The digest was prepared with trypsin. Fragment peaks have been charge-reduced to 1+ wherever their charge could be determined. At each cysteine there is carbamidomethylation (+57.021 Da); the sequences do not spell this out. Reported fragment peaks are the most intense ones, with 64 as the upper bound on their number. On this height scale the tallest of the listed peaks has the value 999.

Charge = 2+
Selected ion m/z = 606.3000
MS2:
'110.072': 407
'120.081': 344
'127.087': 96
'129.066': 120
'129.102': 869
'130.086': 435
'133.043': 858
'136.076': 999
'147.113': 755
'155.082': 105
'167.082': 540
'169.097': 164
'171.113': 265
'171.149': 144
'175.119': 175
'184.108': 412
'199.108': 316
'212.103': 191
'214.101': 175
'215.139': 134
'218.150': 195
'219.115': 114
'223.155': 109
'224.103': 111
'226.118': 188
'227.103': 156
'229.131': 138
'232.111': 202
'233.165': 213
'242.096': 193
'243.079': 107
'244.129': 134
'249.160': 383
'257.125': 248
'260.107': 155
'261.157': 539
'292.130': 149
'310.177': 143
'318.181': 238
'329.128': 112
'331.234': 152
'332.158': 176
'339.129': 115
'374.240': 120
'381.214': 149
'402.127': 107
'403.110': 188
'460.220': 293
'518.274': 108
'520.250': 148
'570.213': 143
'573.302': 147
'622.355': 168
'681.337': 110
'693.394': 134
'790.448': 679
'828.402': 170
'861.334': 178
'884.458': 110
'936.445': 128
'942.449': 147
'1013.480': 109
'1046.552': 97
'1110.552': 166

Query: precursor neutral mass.
Evaluating 2 × (m/z − 1.00728) gives 1210.585 Da.

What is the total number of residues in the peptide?
It contains 10 residues.

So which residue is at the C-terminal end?
Lysine [K].

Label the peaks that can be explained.
147.113 = y1, 261.157 = y2, 374.240 = y3, 884.458 = y7, 1110.552 = y9, 199.108 = b2, 129.102 = y1-H2O, 130.086 = y1-NH3, 244.129 = y2-NH3, 1046.552 = y9-CH4SO, 171.113 = a2, 136.076 = immonium Y

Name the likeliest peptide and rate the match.
* TPESM(ox)YLINK (confidence 99%)

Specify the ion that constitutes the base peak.
The m/z 136.076 peak is immonium Y, meaning the immonium ion of tyrosine.